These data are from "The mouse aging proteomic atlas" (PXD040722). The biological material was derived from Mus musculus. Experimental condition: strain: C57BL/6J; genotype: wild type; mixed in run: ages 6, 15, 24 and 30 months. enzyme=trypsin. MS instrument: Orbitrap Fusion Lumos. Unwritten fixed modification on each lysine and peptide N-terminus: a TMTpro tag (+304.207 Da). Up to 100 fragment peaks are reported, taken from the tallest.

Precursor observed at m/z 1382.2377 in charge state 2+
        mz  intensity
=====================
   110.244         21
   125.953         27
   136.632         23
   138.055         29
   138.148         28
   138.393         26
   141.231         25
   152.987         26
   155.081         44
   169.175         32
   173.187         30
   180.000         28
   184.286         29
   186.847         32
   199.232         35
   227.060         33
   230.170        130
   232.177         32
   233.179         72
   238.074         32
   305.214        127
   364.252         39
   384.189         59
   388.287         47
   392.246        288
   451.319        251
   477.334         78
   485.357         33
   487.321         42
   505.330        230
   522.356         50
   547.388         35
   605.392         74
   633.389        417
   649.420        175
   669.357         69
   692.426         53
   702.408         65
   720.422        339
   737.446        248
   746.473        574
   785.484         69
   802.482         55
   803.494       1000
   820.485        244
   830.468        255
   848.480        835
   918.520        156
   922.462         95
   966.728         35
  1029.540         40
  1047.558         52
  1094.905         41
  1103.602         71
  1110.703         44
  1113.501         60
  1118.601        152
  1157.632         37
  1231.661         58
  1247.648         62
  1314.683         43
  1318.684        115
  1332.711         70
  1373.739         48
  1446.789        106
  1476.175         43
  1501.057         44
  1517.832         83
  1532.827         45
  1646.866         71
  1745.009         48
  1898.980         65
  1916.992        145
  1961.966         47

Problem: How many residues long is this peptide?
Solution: 21 amino acid residues.

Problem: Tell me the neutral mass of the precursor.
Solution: 2762.461 Da, from (m/z − 1.00728) × 2.

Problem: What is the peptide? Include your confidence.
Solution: SLQSQPGTQTLAEAEDGPPTK (very strong)

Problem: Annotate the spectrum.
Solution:
ion	m/z
y_5+	803.494
b_5+	848.480
y_4+	746.473
b_3+	633.389
b_4+	720.422
b_1+	392.246
b_5-H2O+	830.468
y_1+	451.319
a_5+	820.485
b_2+	505.330
y_3+	649.420
y_6+	918.520
y_8+	1118.601
tag ion	305.214
y_10+	1318.684
a_2+	477.334
a_3+	605.392
b_8+	1103.602
b_10+	1332.711
y_5-H2O+	785.484
b_4-H2O+	702.408
y_16-NH3+	1898.980
y_9+	1247.648
QPGT internal	384.189
b_9+	1231.661
a_4+	692.426
y_7+	1047.558
PG internal	155.081
b_2-H2O+	487.321
a_1+	364.252

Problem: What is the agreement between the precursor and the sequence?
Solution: Calc. m/z 1382.2365, error +0.9 ppm.

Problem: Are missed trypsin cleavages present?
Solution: There are none.